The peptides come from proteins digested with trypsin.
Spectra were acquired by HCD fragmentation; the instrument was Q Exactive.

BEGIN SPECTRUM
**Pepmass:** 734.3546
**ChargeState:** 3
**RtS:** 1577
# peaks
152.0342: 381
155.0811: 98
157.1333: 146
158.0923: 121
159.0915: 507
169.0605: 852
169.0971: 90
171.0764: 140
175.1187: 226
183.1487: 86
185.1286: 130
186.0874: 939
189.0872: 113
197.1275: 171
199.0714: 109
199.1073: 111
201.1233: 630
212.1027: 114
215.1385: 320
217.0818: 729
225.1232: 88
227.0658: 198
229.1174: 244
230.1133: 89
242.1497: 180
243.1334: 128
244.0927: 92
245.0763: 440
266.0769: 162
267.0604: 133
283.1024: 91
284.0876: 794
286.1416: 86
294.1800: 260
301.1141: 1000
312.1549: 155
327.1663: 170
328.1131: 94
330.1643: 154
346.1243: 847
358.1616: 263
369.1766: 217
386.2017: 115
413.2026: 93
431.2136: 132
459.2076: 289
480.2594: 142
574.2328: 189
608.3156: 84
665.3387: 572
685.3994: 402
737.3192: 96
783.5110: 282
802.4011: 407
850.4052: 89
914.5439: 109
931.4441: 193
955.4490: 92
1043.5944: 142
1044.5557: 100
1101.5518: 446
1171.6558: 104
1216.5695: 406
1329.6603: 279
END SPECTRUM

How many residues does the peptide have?
19 residues long.

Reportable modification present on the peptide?
No, none.

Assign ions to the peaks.
294.1800 = y2, 480.2594 = y3, 608.3156 = y4, 665.3387 = y5, 802.4011 = y6, 931.4441 = y7, 1101.5518 = y9, 1216.5695 = y10, 1329.6603 = y11, 186.0874 = b2, 301.1141 = b3, 169.0605 = b2-NH3, 283.1024 = b3-H2O, 284.0876 = b3-NH3, 158.0923 = a2, 189.0872 = internal-TD-CO, 197.1275 = internal-IT-H2O, 199.0714 = internal-TD-H2O, 201.1233 = internal-DI-CO, 215.1385 = internal-IT, 217.0818 = internal-TD, 225.1232 = internal-EI-H2O, 227.0658 = internal-DE-H2O, 229.1174 = internal-DI, 243.1334 = internal-EI, 244.0927 = internal-QD, 245.0763 = internal-DE, 286.1416 = internal-LDG, 312.1549 = internal-DIT-H2O, 328.1131 = internal-TDE-H2O, 330.1643 = internal-DIT, 346.1243 = internal-TDE, 358.1616 = internal-DEI, 459.2076 = internal-ITDE, 159.0915 = W immonium

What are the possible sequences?
GQDITDEILDGLEHGQWFK (prob. 99%)

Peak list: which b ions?
b2 and b3.

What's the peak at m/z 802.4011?
m/z 802.4011, ion y6, the last 6 residues (HGQWFK), charge 1+.

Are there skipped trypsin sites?
Count: 0.

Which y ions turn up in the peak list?
y2, y3, y4, y5, y6, y7, y9, y10 and y11.